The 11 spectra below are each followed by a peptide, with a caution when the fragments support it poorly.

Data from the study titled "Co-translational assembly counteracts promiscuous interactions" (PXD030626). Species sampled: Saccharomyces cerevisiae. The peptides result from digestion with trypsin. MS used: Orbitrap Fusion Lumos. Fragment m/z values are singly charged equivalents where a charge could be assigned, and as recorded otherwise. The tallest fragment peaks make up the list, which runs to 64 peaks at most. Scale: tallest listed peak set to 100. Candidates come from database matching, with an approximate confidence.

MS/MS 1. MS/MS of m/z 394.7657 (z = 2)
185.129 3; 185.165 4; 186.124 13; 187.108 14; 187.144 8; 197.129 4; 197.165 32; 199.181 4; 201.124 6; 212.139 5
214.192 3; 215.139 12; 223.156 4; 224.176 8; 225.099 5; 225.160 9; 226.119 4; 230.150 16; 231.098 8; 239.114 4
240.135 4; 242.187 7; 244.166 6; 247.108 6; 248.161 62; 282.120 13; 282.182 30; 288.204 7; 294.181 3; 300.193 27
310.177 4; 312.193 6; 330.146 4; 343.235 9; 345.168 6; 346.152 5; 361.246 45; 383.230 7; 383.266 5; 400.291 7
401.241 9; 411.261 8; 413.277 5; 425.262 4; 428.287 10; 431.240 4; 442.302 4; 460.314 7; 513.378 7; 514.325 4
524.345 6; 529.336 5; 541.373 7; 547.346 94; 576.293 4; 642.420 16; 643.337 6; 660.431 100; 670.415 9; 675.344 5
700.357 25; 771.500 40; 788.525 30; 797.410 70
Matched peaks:
| m/z | ion |
|---|---|
| 248.161 | y2 +TK |
| 361.246 | y3 +L |
| 460.314 | y4 +V |
| 547.346 | y5 +S |
| 660.431 | y6 +L |
| 242.187 | b2 +KL |
| 428.287 | b4 +SV |
| 541.373 | b5 +L |
| 642.420 | b6 +T |
| 230.150 | y2-H2O |
| 343.235 | y3-H2O |
| 442.302 | y4-H2O |
| 529.336 | y5-H2O |
| 224.176 | b2-H2O |
| 225.160 | b2-NH3 |
| 312.193 | b3-NH3 |
| 411.261 | b4-NH3 |
| 524.345 | b5-NH3 |
| 214.192 | a2 |
| 400.291 | a4 |
| 513.378 | a5 |
| 788.525 | p |
| 187.108 | internal SV |
| 187.144 | internal LT-CO |
| 197.129 | internal LT-H2O |
| 201.124 | internal LS |
| 215.139 | internal LT |
| 282.182 | internal LSV-H2O |
| 300.193 | internal LSV |
| 401.241 | internal SVLT |
| 413.277 | internal LSVL |
Call: KLSVLTK (95%)

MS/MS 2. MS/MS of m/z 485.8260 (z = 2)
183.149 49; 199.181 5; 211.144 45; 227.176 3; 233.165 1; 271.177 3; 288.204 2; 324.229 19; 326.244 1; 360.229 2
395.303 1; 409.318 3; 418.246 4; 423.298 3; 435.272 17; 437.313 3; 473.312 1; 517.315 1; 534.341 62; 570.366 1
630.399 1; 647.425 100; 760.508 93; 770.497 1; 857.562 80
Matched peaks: none made
Call: not identified

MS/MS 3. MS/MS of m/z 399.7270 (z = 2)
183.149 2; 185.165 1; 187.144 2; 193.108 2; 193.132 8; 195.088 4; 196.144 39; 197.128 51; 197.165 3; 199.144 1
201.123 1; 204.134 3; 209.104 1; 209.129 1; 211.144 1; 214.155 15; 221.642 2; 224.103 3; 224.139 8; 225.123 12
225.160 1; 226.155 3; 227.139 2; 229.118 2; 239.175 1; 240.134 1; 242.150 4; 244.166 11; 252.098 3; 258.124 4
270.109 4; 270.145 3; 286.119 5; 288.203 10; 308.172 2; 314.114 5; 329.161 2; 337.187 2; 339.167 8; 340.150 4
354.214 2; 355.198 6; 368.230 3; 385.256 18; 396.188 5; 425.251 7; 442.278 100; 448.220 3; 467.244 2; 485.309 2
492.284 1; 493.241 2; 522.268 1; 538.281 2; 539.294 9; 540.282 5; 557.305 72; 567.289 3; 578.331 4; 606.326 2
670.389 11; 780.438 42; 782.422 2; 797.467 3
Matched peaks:
| m/z | ion |
|---|---|
| 288.203 | y2 +LR |
| 385.256 | y3 +P |
| 442.278 | y4 +G |
| 221.642 | y4^2 |
| 557.305 | y5 +D |
| 670.389 | y6 +L |
| 242.150 | b2 +QL |
| 368.230 | y3-NH3 |
| 425.251 | y4-NH3 |
| 539.294 | y5-H2O |
| 540.282 | y5-NH3 |
| 224.139 | b2-H2O |
| 225.123 | b2-NH3 |
| 339.167 | b3-H2O |
| 340.150 | b3-NH3 |
| 396.188 | b4-H2O |
| 493.241 | b5-H2O |
| 606.326 | b6-H2O |
| 214.155 | a2 |
| 183.149 | internal PL-CO |
| 201.123 | internal LD-CO |
| 211.144 | internal PL |
| 229.118 | internal LD |
| 270.109 | internal DGP |
Call: QLDGPLR (95%)

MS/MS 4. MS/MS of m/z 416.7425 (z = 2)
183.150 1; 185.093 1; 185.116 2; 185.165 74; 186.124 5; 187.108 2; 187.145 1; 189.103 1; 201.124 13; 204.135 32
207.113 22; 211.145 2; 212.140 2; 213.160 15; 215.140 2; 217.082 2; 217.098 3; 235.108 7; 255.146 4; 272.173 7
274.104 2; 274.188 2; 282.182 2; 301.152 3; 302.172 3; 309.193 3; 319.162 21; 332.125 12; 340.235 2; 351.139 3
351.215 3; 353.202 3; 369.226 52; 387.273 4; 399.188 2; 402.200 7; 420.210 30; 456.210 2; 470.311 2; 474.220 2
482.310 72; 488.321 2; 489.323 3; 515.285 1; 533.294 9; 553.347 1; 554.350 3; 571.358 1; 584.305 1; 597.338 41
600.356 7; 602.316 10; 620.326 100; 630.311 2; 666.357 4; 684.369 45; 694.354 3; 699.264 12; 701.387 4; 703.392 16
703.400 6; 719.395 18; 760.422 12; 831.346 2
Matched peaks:
| m/z | ion |
|---|---|
| 204.135 | y2 +GK |
| 319.162 | y3 +D |
| 420.210 | y4 +T |
| 533.294 | y5 +L |
| 620.326 | y6 +S |
| 719.395 | y7 +V |
| 213.160 | b2 +LV |
| 186.124 | y2-H2O |
| 187.108 | y2-NH3 |
| 301.152 | y3-H2O |
| 402.200 | y4-H2O |
| 515.285 | y5-H2O |
| 602.316 | y6-H2O |
| 701.387 | y7-H2O |
| 282.182 | b3-H2O |
| 185.165 | a2 |
| 187.145 | internal LT-CO |
| 201.124 | internal SL |
| 215.140 | internal LT |
| 217.082 | internal TD |
| 274.104 | internal TDG |
| 302.172 | internal SLT |
Call: LVSLTDGK (98%)

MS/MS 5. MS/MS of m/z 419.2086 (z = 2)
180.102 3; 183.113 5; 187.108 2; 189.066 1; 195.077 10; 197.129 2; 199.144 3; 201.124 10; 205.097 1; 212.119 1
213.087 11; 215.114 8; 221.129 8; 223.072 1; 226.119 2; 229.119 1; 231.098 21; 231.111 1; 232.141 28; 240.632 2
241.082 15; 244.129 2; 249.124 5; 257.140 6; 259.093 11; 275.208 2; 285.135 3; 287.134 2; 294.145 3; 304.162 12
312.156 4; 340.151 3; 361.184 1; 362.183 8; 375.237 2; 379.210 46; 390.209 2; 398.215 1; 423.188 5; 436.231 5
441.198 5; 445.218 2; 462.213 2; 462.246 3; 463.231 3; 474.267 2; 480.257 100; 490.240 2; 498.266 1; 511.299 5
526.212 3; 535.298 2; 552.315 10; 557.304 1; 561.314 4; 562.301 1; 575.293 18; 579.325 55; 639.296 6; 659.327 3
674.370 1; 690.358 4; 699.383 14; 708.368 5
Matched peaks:
| m/z | ion |
|---|---|
| 232.141 | y2 +GR |
| 379.210 | y3 +F |
| 480.257 | y4 +T |
| 240.632 | y4^2 |
| 579.325 | y5 +V |
| 708.368 | y6 +E |
| 259.093 | b2 +EE |
| 215.114 | y2-NH3 |
| 362.183 | y3-NH3 |
| 462.246 | y4-H2O |
| 463.231 | y4-NH3 |
| 561.314 | y5-H2O |
| 562.301 | y5-NH3 |
| 690.358 | y6-H2O |
| 241.082 | b2-H2O |
| 340.151 | b3-H2O |
| 441.198 | b4-H2O |
| 231.098 | a2 |
| 183.113 | internal VT-H2O |
| 201.124 | internal VT |
| 205.097 | internal FG |
| 221.129 | internal TF-CO |
| 229.119 | internal EV |
| 231.111 | internal TF-H2O |
| 249.124 | internal TF |
Call: EEVTFGR (95%)

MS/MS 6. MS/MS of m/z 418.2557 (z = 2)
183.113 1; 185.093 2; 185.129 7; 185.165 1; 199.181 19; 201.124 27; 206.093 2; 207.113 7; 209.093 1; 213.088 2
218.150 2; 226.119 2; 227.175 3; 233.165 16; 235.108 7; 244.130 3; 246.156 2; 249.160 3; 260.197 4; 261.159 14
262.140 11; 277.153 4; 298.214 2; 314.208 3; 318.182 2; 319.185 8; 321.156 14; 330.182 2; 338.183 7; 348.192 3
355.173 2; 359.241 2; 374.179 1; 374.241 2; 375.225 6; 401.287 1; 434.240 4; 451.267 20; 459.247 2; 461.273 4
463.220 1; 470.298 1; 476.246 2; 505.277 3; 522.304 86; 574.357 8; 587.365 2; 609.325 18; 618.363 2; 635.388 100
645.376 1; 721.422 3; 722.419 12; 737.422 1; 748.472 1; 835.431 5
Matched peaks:
| m/z | ion |
|---|---|
| 338.183 | y2 +YR |
| 451.267 | y3 +L |
| 522.304 | y4 +A |
| 635.388 | y5 +I |
| 748.472 | y6 +L |
| 201.124 | b2 +SL |
| 314.208 | b3 +I |
| 321.156 | y2-NH3 |
| 434.240 | y3-NH3 |
| 505.277 | y4-NH3 |
| 618.363 | y5-NH3 |
| 183.113 | b2-H2O |
| 185.129 | internal IA |
| 199.181 | internal LI-CO |
| 227.175 | internal LI |
| 249.160 | internal LY-CO |
| 277.153 | internal LY |
| 298.214 | internal LIA |
| 348.192 | internal ALY |
| 461.273 | internal IALY |
Call: SLIALYR (90%)

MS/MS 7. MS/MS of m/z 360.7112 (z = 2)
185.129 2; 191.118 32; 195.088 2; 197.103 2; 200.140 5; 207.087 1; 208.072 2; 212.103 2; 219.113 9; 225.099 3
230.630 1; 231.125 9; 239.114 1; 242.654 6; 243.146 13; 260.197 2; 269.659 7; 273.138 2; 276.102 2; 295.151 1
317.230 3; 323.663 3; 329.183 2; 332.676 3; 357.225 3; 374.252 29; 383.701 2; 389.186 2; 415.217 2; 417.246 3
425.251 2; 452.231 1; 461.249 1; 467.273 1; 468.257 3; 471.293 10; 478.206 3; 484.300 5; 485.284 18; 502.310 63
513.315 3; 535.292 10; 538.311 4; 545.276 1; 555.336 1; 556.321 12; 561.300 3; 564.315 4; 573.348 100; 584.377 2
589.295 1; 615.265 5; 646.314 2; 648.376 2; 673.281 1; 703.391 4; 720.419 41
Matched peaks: none made
Call: unassigned

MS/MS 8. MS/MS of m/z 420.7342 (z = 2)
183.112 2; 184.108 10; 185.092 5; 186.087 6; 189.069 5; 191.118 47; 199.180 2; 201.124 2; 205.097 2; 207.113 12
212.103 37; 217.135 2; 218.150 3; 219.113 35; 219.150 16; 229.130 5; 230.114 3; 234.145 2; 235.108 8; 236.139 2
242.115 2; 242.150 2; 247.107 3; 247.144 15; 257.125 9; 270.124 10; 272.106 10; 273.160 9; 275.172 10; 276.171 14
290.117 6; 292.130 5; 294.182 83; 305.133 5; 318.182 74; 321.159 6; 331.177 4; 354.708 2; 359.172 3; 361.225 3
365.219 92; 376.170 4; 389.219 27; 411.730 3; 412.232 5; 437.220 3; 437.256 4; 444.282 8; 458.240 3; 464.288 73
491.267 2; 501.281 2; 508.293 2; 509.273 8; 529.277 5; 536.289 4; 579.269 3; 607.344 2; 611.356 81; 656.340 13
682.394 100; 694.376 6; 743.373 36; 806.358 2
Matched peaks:
| m/z | ion |
|---|---|
| 294.182 | y2 +FK |
| 365.219 | y3 +A |
| 464.288 | y4 +V |
| 611.356 | y5 +F |
| 682.394 | y6 +A |
| 230.114 | b3 +GTA |
| 276.171 | y2-H2O |
| 212.103 | b3-H2O |
| 359.172 | b4-H2O |
| 458.240 | b5-H2O |
| 529.277 | b6-H2O |
| 411.730 | p-H2O^2 |
| 191.118 | internal AF-CO |
| 219.113 | internal AF |
| 219.150 | internal FV-CO |
| 247.144 | internal FV |
| 318.182 | internal AFV |
| 389.219 | internal AFVA |
Call: GTAFVAFK (95%)

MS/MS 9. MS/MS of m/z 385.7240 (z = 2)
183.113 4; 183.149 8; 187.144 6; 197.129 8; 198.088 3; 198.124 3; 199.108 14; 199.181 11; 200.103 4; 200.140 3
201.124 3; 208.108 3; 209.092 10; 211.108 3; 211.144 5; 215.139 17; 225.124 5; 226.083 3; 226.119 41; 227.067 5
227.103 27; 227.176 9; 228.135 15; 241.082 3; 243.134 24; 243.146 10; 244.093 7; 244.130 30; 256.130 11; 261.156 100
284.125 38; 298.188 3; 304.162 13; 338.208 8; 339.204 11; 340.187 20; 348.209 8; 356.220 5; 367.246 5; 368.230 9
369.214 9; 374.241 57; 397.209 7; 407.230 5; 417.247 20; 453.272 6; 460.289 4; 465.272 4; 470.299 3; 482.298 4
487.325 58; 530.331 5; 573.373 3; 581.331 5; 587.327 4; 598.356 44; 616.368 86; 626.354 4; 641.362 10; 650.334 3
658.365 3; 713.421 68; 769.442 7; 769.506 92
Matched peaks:
| m/z | ion |
|---|---|
| 261.156 | y2 +NK |
| 374.241 | y3 +L |
| 487.325 | y4 +L |
| 616.368 | y5 +E |
| 713.421 | y6 +P |
| 284.125 | b3 +GPE |
| 397.209 | b4 +L |
| 243.146 | y2-H2O |
| 244.130 | y2-NH3 |
| 470.299 | y4-NH3 |
| 598.356 | y5-H2O |
| 348.209 | y6-H2O^2 |
| 256.130 | a3 |
| 369.214 | a4 |
| 199.108 | internal PE-CO |
| 199.181 | internal LL-CO |
| 200.140 | internal LN-CO |
| 209.092 | internal PE-H2O |
| 215.139 | internal EL-CO |
| 225.124 | internal EL-H2O |
| 227.103 | internal PE |
| 227.176 | internal LL |
| 228.135 | internal LN |
| 243.134 | internal EL |
| 338.208 | internal ELL-H2O |
| 340.187 | internal PEL |
| 356.220 | internal ELL |
| 453.272 | internal PELL |
Call: GPELLNK (85%)

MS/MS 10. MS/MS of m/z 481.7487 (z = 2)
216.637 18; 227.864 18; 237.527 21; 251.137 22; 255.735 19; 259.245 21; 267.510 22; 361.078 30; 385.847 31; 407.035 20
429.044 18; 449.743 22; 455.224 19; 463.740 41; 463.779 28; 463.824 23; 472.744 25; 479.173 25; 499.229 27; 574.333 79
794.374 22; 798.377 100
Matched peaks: none made
Call: no reliable match

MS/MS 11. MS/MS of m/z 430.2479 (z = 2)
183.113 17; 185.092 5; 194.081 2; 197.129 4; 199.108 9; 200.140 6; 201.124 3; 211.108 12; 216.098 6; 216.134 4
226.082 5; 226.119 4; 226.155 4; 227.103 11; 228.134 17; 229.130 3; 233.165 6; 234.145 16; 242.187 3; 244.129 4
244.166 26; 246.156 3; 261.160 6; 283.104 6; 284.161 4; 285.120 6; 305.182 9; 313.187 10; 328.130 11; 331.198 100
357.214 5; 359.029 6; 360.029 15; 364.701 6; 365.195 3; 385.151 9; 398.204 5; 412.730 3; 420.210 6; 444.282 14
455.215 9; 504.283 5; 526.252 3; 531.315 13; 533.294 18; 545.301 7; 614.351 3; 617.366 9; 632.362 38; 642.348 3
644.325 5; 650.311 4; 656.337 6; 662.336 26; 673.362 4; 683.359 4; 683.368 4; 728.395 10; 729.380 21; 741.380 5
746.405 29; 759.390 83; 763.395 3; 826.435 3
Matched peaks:
| m/z | ion |
|---|---|
| 234.145 | y2 +SK |
| 331.198 | y3 +P |
| 444.282 | y4 +L |
| 531.315 | y5 +S |
| 632.362 | y6 +T |
| 746.405 | y7 +N |
| 228.134 | b2 +LN |
| 216.134 | y2-H2O |
| 313.187 | y3-H2O |
| 614.351 | y6-H2O |
| 728.395 | y7-H2O |
| 729.380 | y7-NH3 |
| 364.701 | y7-H2O^2 |
| 365.195 | y7-NH3^2 |
| 211.108 | b2-NH3 |
| 398.204 | b4-H2O |
| 200.140 | a2 |
| 183.113 | internal SL-H2O |
| 185.092 | internal PS |
| 201.124 | internal SL |
| 216.098 | internal NT |
Call: LNTSLPSK (98%)